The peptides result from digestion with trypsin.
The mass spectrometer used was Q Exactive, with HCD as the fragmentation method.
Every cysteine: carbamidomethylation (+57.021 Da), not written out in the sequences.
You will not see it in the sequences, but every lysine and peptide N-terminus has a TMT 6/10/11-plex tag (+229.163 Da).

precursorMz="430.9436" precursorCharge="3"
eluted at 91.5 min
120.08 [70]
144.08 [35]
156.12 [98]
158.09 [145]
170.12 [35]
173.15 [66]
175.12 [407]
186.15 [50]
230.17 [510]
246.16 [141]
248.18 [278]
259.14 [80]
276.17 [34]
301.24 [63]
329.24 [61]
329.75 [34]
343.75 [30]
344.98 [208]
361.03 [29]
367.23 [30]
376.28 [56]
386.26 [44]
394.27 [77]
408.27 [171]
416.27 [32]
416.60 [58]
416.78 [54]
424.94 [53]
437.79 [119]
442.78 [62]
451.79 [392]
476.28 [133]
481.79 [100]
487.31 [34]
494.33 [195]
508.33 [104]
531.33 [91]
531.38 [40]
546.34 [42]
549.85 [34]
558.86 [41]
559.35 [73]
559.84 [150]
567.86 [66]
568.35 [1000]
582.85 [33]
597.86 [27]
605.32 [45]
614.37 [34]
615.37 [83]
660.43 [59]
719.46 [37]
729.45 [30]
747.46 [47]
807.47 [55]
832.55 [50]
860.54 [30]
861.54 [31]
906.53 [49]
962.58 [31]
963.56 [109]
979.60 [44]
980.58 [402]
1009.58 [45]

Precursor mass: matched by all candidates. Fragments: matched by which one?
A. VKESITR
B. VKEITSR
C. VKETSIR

Select A (VKESITR).

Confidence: 99%
Peak annotations:
  158.09 y1-NH3
  175.12 y1
  230.17 intact tag
  259.14 y2-NH3
  276.17 y2
  301.24 a1
  329.24 b1
  343.75 b2²⁺
  408.27 b3²⁺
  424.94 parent-H2O³⁺
  442.78 b4-H2O²⁺
  451.79 b4²⁺
  476.28 y4
  481.79 y6²⁺
  508.33 b5²⁺
  549.85 b6-H2O²⁺
  558.86 b6²⁺
  605.32 y5
  962.58 y6